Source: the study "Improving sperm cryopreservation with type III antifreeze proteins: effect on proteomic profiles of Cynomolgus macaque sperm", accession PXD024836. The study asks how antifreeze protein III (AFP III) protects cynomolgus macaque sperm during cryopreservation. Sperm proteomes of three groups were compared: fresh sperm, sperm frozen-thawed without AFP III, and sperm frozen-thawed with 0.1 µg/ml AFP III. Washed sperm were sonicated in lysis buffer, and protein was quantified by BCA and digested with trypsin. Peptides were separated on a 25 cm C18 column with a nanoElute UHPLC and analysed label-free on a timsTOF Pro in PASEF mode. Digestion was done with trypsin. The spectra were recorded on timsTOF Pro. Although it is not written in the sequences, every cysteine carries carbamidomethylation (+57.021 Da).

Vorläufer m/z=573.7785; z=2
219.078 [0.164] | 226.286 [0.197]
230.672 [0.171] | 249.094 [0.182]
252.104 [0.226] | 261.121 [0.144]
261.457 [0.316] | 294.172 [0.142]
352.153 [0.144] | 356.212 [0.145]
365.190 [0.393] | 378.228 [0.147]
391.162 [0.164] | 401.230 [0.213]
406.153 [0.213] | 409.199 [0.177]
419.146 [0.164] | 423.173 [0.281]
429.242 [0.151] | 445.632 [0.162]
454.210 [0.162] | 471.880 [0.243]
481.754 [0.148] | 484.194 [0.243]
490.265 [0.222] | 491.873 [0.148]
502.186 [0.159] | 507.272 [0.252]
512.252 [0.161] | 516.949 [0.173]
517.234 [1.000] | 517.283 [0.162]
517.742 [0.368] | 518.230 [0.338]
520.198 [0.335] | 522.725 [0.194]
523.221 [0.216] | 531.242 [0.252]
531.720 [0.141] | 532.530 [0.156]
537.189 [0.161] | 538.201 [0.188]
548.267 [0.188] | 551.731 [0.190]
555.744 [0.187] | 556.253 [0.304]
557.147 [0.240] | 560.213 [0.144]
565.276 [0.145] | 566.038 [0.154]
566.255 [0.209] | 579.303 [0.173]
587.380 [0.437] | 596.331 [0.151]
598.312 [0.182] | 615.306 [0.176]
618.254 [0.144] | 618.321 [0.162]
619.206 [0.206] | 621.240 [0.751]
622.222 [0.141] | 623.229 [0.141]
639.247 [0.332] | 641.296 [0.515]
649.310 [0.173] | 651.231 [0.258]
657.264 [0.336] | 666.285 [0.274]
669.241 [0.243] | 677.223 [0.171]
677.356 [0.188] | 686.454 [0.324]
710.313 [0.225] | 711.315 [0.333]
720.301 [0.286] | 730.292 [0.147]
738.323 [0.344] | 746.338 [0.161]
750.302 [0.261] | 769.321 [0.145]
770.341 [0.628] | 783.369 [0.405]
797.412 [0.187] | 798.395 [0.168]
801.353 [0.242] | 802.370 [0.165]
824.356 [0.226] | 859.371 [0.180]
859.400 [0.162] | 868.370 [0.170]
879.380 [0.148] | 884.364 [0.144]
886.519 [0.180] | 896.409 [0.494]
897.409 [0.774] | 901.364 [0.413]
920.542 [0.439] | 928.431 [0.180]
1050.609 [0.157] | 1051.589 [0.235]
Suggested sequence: LHNFEEMVK (very high)
Mass error: -10.0 ppm; Intensity explained: 17%; Cleavages seen: 7 of 8; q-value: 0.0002; Neutral mass: 1145.542 Da
Fragment assignments:
ion	m/z
b3	365.19
b4	512.25
y8²⁺	517.23
prec-NH3²⁺	565.28
b5	641.30
b6	770.34
y7-NH3	879.38
b7-NH3	884.36
y7	896.41
b7	901.36